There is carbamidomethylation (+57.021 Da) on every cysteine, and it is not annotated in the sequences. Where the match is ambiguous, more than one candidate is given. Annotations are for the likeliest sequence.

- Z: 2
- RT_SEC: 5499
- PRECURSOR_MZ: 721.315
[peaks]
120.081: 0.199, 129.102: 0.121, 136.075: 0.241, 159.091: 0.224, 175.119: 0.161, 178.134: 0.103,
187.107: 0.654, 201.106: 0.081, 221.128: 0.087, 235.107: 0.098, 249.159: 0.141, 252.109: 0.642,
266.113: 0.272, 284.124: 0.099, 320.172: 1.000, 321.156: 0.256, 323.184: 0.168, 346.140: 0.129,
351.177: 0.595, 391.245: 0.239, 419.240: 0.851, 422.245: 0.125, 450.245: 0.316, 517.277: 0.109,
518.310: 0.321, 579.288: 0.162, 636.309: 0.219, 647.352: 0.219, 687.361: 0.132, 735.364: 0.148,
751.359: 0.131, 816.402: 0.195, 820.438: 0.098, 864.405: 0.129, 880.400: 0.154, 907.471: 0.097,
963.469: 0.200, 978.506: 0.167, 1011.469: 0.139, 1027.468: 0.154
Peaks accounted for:
- 175.119: y1 +R
- 751.359: y6
- 880.400: y7 +E
- 1027.468: y8 +F
- 284.124: b3 +EGP
- 687.361: y6-CH4SO
- 816.402: y7-CH4SO
- 963.469: y8-CH4SO
- 266.113: b3-H2O
- 120.081: imm F
Rank 1: EGPMFEAM[+15.9949]IMNR
Confidence in the match: 45%
Also possible: EGPMFEAMIM[+15.9949]NR, probability 35%; EGPM[+15.9949]FEAMIMNR, probability 10%
The site of the modification is ambiguous.
Precursor neutral mass: 1440.615 Da

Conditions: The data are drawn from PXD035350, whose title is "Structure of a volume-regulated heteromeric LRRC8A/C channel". The study covers Homo sapiens and Mus musculus. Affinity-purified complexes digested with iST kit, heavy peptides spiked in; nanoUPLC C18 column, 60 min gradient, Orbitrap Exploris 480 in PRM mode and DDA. Proteolysis was carried out with trypsin. Instrument used: Orbitrap Exploris 480.